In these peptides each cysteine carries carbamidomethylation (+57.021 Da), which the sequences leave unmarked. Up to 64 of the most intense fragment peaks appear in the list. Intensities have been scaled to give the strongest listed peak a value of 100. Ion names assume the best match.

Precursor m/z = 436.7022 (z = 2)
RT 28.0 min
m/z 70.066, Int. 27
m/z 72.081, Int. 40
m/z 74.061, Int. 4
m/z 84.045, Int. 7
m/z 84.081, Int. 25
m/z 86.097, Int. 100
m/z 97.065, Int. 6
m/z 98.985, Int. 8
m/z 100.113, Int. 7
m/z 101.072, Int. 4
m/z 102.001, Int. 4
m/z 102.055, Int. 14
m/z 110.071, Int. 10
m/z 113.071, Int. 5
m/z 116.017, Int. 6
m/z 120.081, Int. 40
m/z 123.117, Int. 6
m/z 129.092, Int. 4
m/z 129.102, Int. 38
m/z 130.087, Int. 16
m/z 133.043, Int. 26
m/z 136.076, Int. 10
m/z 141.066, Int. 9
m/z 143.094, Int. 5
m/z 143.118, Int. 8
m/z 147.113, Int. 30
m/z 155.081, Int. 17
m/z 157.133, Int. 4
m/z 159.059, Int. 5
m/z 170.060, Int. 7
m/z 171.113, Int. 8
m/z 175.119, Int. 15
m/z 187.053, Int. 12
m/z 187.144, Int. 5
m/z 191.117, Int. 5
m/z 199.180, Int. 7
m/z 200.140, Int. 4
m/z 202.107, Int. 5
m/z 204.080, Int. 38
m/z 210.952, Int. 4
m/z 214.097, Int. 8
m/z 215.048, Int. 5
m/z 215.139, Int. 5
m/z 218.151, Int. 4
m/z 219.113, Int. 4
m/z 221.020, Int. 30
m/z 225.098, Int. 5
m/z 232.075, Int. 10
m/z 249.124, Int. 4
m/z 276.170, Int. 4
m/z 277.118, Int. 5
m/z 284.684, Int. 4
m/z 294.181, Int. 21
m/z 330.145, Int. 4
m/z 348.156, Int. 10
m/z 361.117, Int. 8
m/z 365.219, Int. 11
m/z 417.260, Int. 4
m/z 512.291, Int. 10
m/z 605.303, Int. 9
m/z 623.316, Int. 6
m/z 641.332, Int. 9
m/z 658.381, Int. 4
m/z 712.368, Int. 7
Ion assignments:
84.045	immonium E-H2O
84.081	immonium K-NH3
102.055	immonium E
120.081	immonium F
129.102	y(1)-H2O
130.087	y(1)-NH3
133.043	a(1)
147.113	y(1)
204.080	a(2)
232.075	b(2)
276.170	y(2)-H2O
294.181	y(2)
330.145	AEF-H2O internal
348.156	AEF internal
361.117	b(3)
365.219	y(3)
512.291	y(4)
623.316	y(5)-H2O
641.332	y(5)
712.368	y(6)
Candidates:
1. CAEFAFK, 99%
Modifications: only the fixed ones
Elemental formula: C40H57N9O11S
Bonds covered: 6 of 6
Precursor neutral mass: 871.390 Da
Residues whose order the peaks leave open: none

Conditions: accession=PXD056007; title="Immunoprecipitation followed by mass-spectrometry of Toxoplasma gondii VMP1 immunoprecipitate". Sample: Toxoplasma gondii RH. Sample conditions: strain: RH TIR1; material: tachyzoites grown in human foreskin fibroblasts; genotype: VMP1 auxin-inducible degron, HA-tagged; treatment: no auxin (IAA); time: 48 h post-infection; extract: anti-HA immunoprecipitate. Proteins were cut into peptides with trypsin. The instrument in this experiment was Q Exactive HF; ions were fragmented by HCD.